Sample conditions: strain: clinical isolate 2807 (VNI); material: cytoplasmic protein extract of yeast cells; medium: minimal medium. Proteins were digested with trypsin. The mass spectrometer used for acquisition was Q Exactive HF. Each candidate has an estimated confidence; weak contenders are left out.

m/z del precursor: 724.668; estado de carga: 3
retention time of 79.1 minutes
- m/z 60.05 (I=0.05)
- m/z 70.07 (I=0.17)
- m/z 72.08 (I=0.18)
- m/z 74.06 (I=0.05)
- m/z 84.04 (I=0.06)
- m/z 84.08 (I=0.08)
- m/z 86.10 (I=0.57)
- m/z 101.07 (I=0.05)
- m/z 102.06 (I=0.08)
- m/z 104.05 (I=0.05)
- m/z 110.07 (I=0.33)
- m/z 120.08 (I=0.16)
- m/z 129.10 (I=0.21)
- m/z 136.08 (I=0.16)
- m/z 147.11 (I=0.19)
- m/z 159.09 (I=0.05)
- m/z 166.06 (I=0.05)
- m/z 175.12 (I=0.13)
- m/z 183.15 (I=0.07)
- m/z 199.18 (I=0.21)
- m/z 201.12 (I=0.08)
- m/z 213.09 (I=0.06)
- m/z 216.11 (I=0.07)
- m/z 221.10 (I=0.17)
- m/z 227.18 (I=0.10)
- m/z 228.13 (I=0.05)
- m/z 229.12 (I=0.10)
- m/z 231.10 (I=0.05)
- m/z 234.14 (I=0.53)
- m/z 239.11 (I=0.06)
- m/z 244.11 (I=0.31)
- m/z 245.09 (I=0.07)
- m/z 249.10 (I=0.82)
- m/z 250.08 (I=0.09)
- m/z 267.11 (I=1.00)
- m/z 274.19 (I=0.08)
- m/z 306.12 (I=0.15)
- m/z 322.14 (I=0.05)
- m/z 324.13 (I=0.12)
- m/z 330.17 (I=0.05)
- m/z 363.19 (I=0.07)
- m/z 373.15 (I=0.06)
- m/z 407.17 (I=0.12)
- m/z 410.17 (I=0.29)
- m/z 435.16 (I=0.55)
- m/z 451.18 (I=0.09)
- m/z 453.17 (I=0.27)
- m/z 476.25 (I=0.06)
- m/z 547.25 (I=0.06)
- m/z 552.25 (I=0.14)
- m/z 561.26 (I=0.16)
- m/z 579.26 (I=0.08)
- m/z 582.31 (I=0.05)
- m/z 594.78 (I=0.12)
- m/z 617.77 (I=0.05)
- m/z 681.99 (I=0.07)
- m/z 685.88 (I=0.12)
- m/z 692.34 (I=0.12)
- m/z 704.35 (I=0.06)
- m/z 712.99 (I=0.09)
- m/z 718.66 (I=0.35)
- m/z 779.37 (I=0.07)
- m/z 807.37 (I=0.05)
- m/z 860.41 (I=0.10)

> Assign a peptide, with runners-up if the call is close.
- EHGEPLFSSHMLDLSEESK	99%

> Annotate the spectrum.
147.11: y1, 74.06: y1 2+, 234.14: y2, 363.19: y3, 579.26: y5, 692.34: y6, 807.37: y7, 594.78: y10 2+, 860.41: y15 2+, 267.11: b2, 324.13: b3, 453.17: b4, 561.26: b10 2+, 129.10: y1-H2O, 249.10: b2-H2O, 306.12: b3-H2O, 435.16: b4-H2O, 552.25: b10-H2O 2+, 617.77: b11-H2O 2+, 102.06: a1, 239.11: a2, 718.66: parent-H2O 3+, 201.12: int LS, 229.12: int LD, 322.14: int FSS, 330.17: int LSE, 60.05: immonium S, 70.07: immonium P, 84.04: immonium E-H2O, 84.08: immonium K-NH3, 86.10: immonium L/I, 104.05: immonium M, 110.07: immonium H, 120.08: immonium F